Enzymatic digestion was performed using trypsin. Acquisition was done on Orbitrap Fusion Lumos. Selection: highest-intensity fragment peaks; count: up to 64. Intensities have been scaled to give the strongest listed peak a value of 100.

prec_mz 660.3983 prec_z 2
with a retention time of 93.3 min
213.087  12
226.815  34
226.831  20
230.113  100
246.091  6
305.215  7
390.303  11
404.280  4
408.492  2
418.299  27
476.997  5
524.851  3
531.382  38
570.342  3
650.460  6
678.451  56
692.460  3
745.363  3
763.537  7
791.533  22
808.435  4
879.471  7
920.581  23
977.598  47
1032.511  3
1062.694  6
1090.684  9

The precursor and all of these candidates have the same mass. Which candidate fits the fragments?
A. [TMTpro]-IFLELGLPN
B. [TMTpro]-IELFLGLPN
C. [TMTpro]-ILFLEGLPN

Final answer: C, [TMTpro]-ILFLEGLPN. Match counts for b and y ions: 6 for A, 5 for B and 8 for C.

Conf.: probable, 85%
Other possibilities: [TMTpro]-ILFLEGIPN, unlikely, 10%
Peak assignments for the first candidate: y2-NH3 at 213.09 | y2 at 230.11 | intact tag at 305.22 | a1 at 390.30 | b1 at 418.30 | b2 at 531.38 | a3 at 650.46 | b3 at 678.45 | a4 at 763.54 | b4 at 791.53 | b5 at 920.58 | b6 at 977.60 | a7 at 1062.69 | b7 at 1090.68